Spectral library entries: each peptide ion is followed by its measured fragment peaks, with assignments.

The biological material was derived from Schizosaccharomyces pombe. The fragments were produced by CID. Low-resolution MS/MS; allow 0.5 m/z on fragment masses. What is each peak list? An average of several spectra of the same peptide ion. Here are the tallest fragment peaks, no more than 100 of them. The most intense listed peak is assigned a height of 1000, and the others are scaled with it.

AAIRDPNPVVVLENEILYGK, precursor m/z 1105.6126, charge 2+
<peaks>
366.80:148,
412.40:68 <b4>,
455.50:105,
480.40:116,
527.30:914 <b5>,
528.40:215 <b5 isotope>,
593.10:136,
607.50:89,
667.20:84,
679.40:90,
738.40:346 <b7>,
739.60:100 <b7 isotope>,
777.90:82,
794.90:48,
809.40:127 <b15 2+>,
828.60:97,
836.50:192 <y7>,
837.40:135,
849.40:64,
858.60:85,
874.50:115,
877.40:55,
906.60:208,
917.30:95,
934.50:398 <b9>,
935.60:153 <b9 isotope>,
947.70:144,
958.40:40,
965.30:209,
966.50:99,
978.20:132 <y17 2+>,
1003.70:87,
1005.60:261 <a10>,
1006.60:159,
1033.60:1000 <b10>,
1034.60:491 <b10 isotope>,
1035.40:141,
1061.60:113,
1070.50:100,
1074.20:65,
1075.20:71,
1078.60:455 <y9>,
1079.60:207 <y9 isotope>,
1084.10:186,
1087.60:140,
1089.30:149,
1090.90:89,
1091.80:92,
1132.60:469 <b11>,
1133.60:311 <b11 isotope>,
1134.70:117,
1177.70:360 <y10>,
1178.70:219 <y10 isotope>,
1245.70:392 <b12>,
1246.70:255 <b12 isotope>,
1247.60:108,
1276.50:202,
1277.60:87,
1374.70:426 <b13>,
1375.70:198 <y12>,
1428.60:61,
1472.80:231 <y13>,
1473.30:134,
1474.30:51,
1488.80:146 <b14>,
1617.80:287 <b15>,
1618.60:203,
1666.80:107,
1667.60:42,
1683.80:954 <y15>,
1684.80:812 <y15 isotope>,
1685.80:314,
1730.90:348 <b16>,
1731.80:253 <b16 isotope>,
1815.90:60 <a17>,
1818.00:64,
1843.90:366 <b17>,
1844.90:373 <b17 isotope>,
1846.00:124
</peaks>
Confidence in the match: almost certain

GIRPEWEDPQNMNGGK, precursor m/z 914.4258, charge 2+
<peaks>
358.50:17,
375.30:30 <y4>,
409.40:15,
486.80:13,
489.60:12,
506.50:23,
513.20:28,
525.30:12,
540.10:33,
541.50:50,
553.40:70 <b5>,
586.00:11,
603.40:18,
620.30:33 <y6>,
621.00:13,
699.40:20,
727.50:11,
731.50:20,
739.40:16,
751.80:15,
766.50:13,
767.40:13,
768.20:29,
797.50:16,
804.00:17,
810.30:19,
811.30:18,
813.40:15,
827.50:65,
828.40:151 <y8-NH3>,
829.50:87,
831.50:14,
838.20:13,
840.80:12,
842.30:22,
845.30:957 <y8>,
846.30:344 <y8 isotope>,
851.80:18,
868.40:93 <b7>,
869.60:64 <b7 isotope>,
870.40:22,
874.40:14,
876.50:11,
877.40:14,
878.30:10,
879.90:30,
881.40:27,
882.90:22,
885.00:16,
886.80:59,
888.20:20,
943.60:13,
960.50:56 <y9>,
961.80:22,
965.50:18,
966.40:12,
983.40:1000 <b8>,
984.40:464 <b8 isotope>,
1089.40:17,
1190.70:10,
1208.50:49 <b10>,
1209.40:31 <b10 isotope>,
1275.90:43,
1322.20:30,
1323.50:21,
1453.80:54 <b12>,
1454.50:32,
1466.30:13,
1501.40:37,
1567.50:45 <b13>,
1568.70:23 <b13 isotope>,
1624.60:20 <b14>,
1625.60:15 <b14 isotope>,
1681.60:13
</peaks>
Confidence in the match: almost certain

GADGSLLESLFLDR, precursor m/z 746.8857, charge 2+
<peaks>
290.20:118 <y2>,
403.30:304 <y3>,
482.00:56,
483.30:178 <b6-H2O>,
501.30:109 <b6>,
513.20:43,
521.40:64,
545.70:56,
550.40:1000 <y4>,
551.40:181 <y4 isotope>,
568.50:45,
578.40:107,
594.10:41,
596.40:189 <b7-H2O>,
607.80:56,
614.40:146 <b7>,
615.30:104,
619.80:100,
633.30:87,
645.90:77,
647.90:65,
654.90:96,
658.80:77,
663.50:320 <y5>,
665.80:99,
674.00:97,
680.20:68,
681.40:86,
682.70:106,
688.10:87,
692.50:55,
694.10:160,
696.10:109,
702.40:89,
704.90:101,
707.20:130,
711.80:158,
716.20:157,
720.30:253,
725.50:436,
726.40:250,
728.70:555,
729.70:272,
732.40:170,
736.50:183,
738.00:386 <p-H2O 2+>,
779.20:96,
791.10:63,
797.20:134,
812.30:107,
822.30:65,
830.40:131 <b9>,
852.10:89,
861.40:135,
866.30:112,
879.50:804 <y7>,
880.40:165 <y7 isotope>,
885.80:86,
890.60:96,
907.40:114,
908.40:126,
925.60:306 <b10-H2O>,
926.60:163 <b10-H2O isotope>,
943.40:313 <b10>,
944.50:106 <b10 isotope>,
960.00:102,
992.60:729 <y8>,
993.60:229 <y8 isotope>,
1000.20:112,
1010.40:88,
1026.20:45,
1046.20:78,
1054.30:134,
1056.50:45,
1072.40:142,
1090.40:176,
1105.60:231 <y9>,
1106.60:119 <y9 isotope>,
1185.60:120 <b12-H2O>,
1203.70:202 <b12>,
1204.50:117 <b12 isotope>,
1249.60:76 <y11>,
1318.80:125 <b13>
</peaks>
Confidence in the match: almost certain

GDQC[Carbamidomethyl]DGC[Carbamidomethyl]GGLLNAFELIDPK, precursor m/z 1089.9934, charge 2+
<peaks>
359.40:86,
443.20:12 <b4-H2O>,
473.10:20,
576.60:35,
585.30:96 <y5>,
604.20:23,
610.20:16,
617.90:13,
714.50:55 <y6>,
725.50:20,
731.20:18,
758.40:35,
775.40:48,
793.60:43,
845.50:23,
851.10:46,
854.80:15,
861.40:78 <y7>,
888.30:27,
899.30:10,
904.10:23,
917.70:20,
932.50:99 <y8>,
940.30:53,
944.20:26,
969.70:21,
975.50:32,
985.40:19,
1002.50:50,
1018.40:28,
1020.40:70 <b10>,
1024.70:29,
1035.20:47,
1040.70:55,
1046.60:225 <y9>,
1048.60:44,
1053.00:32,
1054.10:64,
1057.60:68,
1059.60:197,
1067.20:34,
1072.20:95,
1116.00:66,
1121.70:23,
1133.40:113 <b11>,
1159.60:143 <y10>,
1190.50:36,
1210.20:13,
1247.20:39,
1248.60:23,
1272.40:39,
1300.60:39 <b13-H2O>,
1302.30:24,
1330.00:54,
1360.50:41,
1386.60:121 <y13>,
1387.70:69 <y13 isotope>,
1430.50:43,
1448.50:48 <b14-NH3>,
1465.50:60 <b14>,
1546.20:33,
1547.60:32,
1577.50:41 <b15-NH3>,
1594.40:58,
1603.80:175 <y15>,
1631.70:20,
1697.50:22,
1707.40:25,
1718.60:48,
1785.60:26,
1803.50:106,
1805.00:35,
1820.70:270 <b17>,
1821.50:135 <b17 isotope>,
1917.80:57 <b18-H2O>,
1918.90:67,
1935.80:1000 <b18>,
1936.80:467 <b18 isotope>
</peaks>
Confidence in the match: almost certain

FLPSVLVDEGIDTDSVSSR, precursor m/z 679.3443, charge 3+
<peaks>
233.10:63 <a2>,
261.20:114 <b2>,
291.20:70,
349.20:308 <y3>,
399.20:54,
448.30:130 <y4>,
470.40:162,
471.50:63,
490.50:83 <y9 2+>,
513.80:99,
526.40:70 <b5-H2O>,
530.50:57,
534.70:55,
535.40:128 <y5>,
539.60:79,
544.30:114 <b5>,
547.20:178,
548.20:118,
563.60:69,
565.60:69,
566.80:59,
577.00:81 <b11-H2O 2+>,
580.80:103,
583.50:70 <y11 2+>,
585.80:179 <b11 2+>,
586.80:510,
592.70:123,
617.80:67,
622.10:70,
623.20:72,
627.00:57,
628.80:70,
631.60:203,
632.30:64,
635.40:117,
636.50:73,
637.40:78,
638.80:90,
641.00:777 <y12 2+>,
643.70:94,
644.40:161,
647.70:124,
649.80:56,
650.50:240,
652.50:896,
653.70:78,
657.40:426 <b6>,
658.50:145 <b6 isotope>,
659.80:96,
661.30:224,
662.60:122,
664.30:102,
665.00:59,
667.40:858,
669.20:299,
669.90:192,
670.80:193,
690.50:62 <y13 2+>,
693.90:81 <b13 2+>,
700.20:113,
705.50:50,
718.50:211,
738.20:140,
739.50:54,
741.00:63,
742.60:53,
746.30:112,
747.00:112 <y14 2+>,
747.60:49,
751.30:138 <y7 or b14 2+>,
756.40:487 <b7>,
779.80:85,
785.40:55,
795.10:186 <b15 2+>,
817.50:112,
819.70:76,
826.60:92,
830.70:66,
833.00:54,
835.40:523 <b16-H2O 2+>,
838.30:77,
843.50:83 <a8>,
844.60:277 <b16 2+>,
848.30:147,
863.80:65,
866.40:250 <y8>,
870.60:151,
871.60:54,
879.60:1000,
880.70:77,
888.30:854 <b17 2+ or y17 2+>,
896.80:149,
908.40:49,
910.40:51,
918.60:55,
939.00:152,
940.60:155,
941.50:90,
1094.70:55,
1132.70:155
</peaks>
Confidence in the match: almost certain